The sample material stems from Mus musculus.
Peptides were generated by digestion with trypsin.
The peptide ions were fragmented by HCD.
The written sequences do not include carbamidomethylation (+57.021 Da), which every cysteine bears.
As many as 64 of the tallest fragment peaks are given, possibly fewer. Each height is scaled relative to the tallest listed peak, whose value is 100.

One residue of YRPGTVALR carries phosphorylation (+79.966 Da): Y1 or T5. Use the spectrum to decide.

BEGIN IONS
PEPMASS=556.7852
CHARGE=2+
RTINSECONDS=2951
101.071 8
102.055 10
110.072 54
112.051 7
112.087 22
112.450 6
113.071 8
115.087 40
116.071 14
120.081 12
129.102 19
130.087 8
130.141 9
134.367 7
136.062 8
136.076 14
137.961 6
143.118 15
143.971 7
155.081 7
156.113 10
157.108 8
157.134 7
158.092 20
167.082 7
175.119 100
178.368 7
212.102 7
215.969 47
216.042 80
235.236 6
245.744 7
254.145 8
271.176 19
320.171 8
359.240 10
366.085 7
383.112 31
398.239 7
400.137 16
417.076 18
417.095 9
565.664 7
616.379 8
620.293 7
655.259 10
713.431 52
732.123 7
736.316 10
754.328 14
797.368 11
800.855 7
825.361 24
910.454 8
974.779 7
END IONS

The answer is Y1, corresponding to Y(+79.97)RPGTVALR. It is Y1, and not T5, that fits b2 at 400.137, y6 at 616.379 and y7 at 713.431.

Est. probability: 0.99
Fragment annotation:
175.119: y1
359.240: y3
616.379: y6
713.431: y7
400.137: b2
655.259: b5
754.328: b6
825.361: b7
157.108: y1-18
158.092: y1-17
271.176: y2-17
383.112: b2-17
736.316: b6-18
216.042: a1
797.368: a7
155.081: int. PG
112.087: imm. R-17
136.076: imm. Y